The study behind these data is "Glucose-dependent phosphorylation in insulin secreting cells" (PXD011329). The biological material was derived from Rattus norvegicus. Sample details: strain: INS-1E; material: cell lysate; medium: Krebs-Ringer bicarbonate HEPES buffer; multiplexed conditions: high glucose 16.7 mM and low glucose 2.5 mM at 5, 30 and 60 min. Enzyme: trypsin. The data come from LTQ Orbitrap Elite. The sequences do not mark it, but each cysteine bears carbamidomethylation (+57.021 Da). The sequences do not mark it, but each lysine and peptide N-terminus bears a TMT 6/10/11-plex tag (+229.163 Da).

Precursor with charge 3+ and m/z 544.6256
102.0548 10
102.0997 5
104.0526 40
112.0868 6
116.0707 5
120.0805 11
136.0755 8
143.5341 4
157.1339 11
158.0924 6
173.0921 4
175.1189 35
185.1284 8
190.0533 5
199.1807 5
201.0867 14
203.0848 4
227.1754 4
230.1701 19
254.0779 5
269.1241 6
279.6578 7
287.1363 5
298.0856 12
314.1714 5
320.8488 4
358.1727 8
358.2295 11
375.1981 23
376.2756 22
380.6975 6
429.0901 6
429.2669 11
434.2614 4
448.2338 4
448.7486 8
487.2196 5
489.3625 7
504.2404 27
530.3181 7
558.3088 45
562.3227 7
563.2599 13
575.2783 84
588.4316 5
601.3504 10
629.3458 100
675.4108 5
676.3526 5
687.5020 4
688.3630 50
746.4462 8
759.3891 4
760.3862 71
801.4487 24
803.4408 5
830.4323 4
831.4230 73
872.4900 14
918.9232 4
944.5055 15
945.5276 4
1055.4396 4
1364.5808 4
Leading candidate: QAEAMALLAEAER - firm
Modified residues: only the fixed ones | Precursor error: -0.1 ppm | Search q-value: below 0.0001 | Species: Rattus norvegicus
Fragment matches:
102.0548 10 imm. E
102.0997 5 n/a
104.0526 40 imm. M
112.0868 6 imm. R-NH3
116.0707 5 n/a
120.0805 11 n/a
136.0755 8 n/a
143.5341 4 n/a
157.1339 11 internal AL-CO
158.0924 6 y1-NH3
173.0921 4 internal AE-CO
175.1189 35 y1
185.1284 8 internal AL
190.0533 5 n/a
199.1807 5 internal LL-CO
201.0867 14 internal AE
203.0848 4 internal AM
227.1754 4 internal LL
230.1701 19 cleaved tag
254.0779 5 n/a
269.1241 6 n/a
279.6578 7 n/a
287.1363 5 y2-NH3
298.0856 12 n/a
314.1714 5 internal LAE
320.8488 4 n/a
358.1727 8 y3-NH3
358.2295 11 b1
375.1981 23 y3
376.2756 22 n/a
380.6975 6 n/a
429.0901 6 n/a
429.2669 11 b2
434.2614 4 n/a
448.2338 4 n/a
448.7486 8 n/a
487.2196 5 y4-NH3
489.3625 7 n/a
504.2404 27 y4
530.3181 7 a3
558.3088 45 b3
562.3227 7 n/a
563.2599 13 n/a
575.2783 84 y5
588.4316 5 n/a
601.3504 10 a4
629.3458 100 b4
675.4108 5 n/a
676.3526 5 n/a
687.5020 4 n/a
688.3630 50 y6
746.4462 8 n/a
759.3891 4 n/a
760.3862 71 b5
801.4487 24 y7
803.4408 5 n/a
830.4323 4 n/a
831.4230 73 b6
872.4900 14 y8
918.9232 4 n/a
944.5055 15 b7
945.5276 4 n/a
1055.4396 4 n/a
1364.5808 4 n/a